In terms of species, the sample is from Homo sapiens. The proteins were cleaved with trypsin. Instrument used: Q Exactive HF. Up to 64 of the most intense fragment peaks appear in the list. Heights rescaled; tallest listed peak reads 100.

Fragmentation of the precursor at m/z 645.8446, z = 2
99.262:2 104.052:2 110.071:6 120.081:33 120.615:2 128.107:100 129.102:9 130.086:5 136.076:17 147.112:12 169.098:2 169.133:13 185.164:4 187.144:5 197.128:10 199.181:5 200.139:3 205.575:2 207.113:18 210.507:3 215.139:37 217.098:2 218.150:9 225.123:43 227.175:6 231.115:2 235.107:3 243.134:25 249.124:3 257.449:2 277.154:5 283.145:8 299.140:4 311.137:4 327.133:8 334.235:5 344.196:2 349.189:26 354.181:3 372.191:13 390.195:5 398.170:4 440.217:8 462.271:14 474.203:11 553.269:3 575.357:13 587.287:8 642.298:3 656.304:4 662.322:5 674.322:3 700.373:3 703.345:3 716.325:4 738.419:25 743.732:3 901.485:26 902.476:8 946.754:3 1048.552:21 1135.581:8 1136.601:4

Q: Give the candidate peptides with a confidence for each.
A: [Acetyl]-LSFYYLIMAK
Match confidence: 0.90

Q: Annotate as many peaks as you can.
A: 147.112: y1 | 218.150: y2 | 349.189: y3 | 462.271: y4 | 575.357: y5 | 738.419: y6 | 901.485: y7 | 1048.552: y8 | 1135.581: y9 | 243.134: b2 | 390.195: b3 | 553.269: b4 | 716.325: b5 | 129.102: y1-H2O | 130.086: y1-NH3 | 200.139: y2-H2O | 225.123: b2-H2O | 372.191: b3-H2O | 128.107: a1 | 215.139: a2 | 199.181: int LI-CO | 207.113: int SF-CO | 217.098: int SF-H2O | 227.175: int LI | 235.107: int SF | 277.154: int YL | 283.145: int FY-CO | 299.140: int YY-CO | 311.137: int FY | 327.133: int YY | 398.170: int SFY | 440.217: int YYL | 474.203: int FYY | 587.287: int FYYL | 104.052: imm. M | 120.081: imm. F | 136.076: imm. Y

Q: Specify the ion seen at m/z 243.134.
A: You are looking at b2 at m/z 243.134, which corresponds to the first 2 residues (LS), charge 1+.